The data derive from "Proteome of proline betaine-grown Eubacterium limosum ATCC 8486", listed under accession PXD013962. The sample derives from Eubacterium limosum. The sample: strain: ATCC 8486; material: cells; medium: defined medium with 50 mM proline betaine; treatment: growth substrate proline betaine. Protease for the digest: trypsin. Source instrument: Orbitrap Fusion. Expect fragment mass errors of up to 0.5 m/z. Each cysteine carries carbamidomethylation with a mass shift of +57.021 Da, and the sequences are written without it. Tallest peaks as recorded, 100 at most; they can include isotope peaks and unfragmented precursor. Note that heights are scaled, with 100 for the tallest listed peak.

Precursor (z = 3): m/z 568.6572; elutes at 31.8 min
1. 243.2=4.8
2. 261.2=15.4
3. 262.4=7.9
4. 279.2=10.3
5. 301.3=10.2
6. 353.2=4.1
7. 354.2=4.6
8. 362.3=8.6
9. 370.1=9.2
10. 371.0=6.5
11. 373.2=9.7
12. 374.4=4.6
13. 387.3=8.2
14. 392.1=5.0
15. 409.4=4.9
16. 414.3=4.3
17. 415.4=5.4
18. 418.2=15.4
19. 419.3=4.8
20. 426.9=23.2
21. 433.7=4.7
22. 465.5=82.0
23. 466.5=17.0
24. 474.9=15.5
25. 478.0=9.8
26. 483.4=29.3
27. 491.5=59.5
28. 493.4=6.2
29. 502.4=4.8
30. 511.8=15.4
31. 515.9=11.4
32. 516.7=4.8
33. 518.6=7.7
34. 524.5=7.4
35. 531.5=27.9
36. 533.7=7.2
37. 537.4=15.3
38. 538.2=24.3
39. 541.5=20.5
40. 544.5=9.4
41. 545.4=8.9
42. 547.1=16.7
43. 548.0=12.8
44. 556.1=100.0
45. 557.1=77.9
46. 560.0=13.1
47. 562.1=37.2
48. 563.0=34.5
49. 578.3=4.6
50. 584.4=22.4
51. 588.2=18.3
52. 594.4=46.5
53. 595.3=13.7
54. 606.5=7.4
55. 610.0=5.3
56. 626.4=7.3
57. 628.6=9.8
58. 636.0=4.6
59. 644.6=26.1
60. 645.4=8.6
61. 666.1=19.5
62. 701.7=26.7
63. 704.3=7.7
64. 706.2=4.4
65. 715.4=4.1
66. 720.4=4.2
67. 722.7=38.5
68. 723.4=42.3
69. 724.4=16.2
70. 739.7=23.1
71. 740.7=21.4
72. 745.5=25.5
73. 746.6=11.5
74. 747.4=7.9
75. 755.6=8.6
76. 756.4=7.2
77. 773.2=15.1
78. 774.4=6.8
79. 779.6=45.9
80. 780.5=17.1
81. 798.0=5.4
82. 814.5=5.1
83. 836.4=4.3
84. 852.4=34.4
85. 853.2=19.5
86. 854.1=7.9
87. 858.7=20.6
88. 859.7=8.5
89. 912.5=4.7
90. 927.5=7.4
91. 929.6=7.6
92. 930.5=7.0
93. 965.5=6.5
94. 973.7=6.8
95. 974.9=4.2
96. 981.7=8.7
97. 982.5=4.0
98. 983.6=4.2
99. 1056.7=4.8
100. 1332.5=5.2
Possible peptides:
1) KAIAEILLEEGYINK | confident, 99%
Monoisotopic mass: 1702.9505 Da
Precursor error: -0.4 ppm
Intensity explained: 37%
Bond coverage: 9 of 14
Organism: Eubacterium limosum
Measured neutral mass: 1702.950 Da
Residues the ladder does not order: K1-I6
Fragment annotation:
y(2)-18: 243.2
y(2): 261.2
y(7)(2+) or b(8)(2+): 426.9
y(8)(2+): 483.4
b(9)(2+): 491.5
y(4): 537.4
b(10)(2+): 556.1
b(11)(2+): 584.4
y(5): 594.4
y(5) 13C: 595.3
b(6): 626.4
b(12)(2+): 666.1
b(13)(2+): 722.7
y(6): 723.4
y(6) 13C: 724.4
b(7): 739.7
b(14)(2+): 779.6
y(7): 852.4
y(8): 965.5
b(9): 981.7
b(9) 13C: 982.5